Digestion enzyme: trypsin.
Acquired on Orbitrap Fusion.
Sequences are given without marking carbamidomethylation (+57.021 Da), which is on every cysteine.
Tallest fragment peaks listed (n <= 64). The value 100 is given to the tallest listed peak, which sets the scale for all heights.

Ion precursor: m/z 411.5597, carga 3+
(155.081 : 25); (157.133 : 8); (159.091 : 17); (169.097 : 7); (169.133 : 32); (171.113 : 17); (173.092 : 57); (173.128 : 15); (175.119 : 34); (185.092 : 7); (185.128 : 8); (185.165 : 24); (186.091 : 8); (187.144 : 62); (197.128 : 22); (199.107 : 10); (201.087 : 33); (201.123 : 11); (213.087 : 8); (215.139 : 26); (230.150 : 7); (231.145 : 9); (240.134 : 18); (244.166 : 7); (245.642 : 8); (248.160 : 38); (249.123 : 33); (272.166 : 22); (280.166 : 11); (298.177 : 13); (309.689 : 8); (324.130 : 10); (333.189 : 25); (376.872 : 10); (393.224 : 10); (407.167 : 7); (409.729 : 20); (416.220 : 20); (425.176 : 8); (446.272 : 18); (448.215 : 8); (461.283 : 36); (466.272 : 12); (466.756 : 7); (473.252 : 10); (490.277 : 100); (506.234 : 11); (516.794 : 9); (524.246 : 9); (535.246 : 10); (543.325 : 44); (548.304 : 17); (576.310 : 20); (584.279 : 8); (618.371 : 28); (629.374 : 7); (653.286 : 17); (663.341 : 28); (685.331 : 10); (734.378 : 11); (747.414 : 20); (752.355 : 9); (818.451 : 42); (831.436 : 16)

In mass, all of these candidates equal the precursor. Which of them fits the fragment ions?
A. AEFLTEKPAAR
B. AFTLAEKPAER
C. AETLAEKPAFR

Answer: C
The b and y ions that match come to 3 for A, 1 for B and 12 for C.

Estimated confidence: 99%
Peak identities: 490.277: y4, 173.092: a2, 818.451: y7, 175.119: y1, 201.087: b2, 618.371: y5, 747.414: y6, 409.729: y7++, 466.272: y8++, 393.224: y3, 473.252: y4-NH3, 516.794: y9++, 245.642: y4++, 309.689: y5++
Another precursor seems to contribute: TPVTPWGKDTK/3 at m/z 410.56, with 199.107: b2, 248.160: y2, 298.177: b3, 548.304: y5, 734.378: y6, 831.436: y7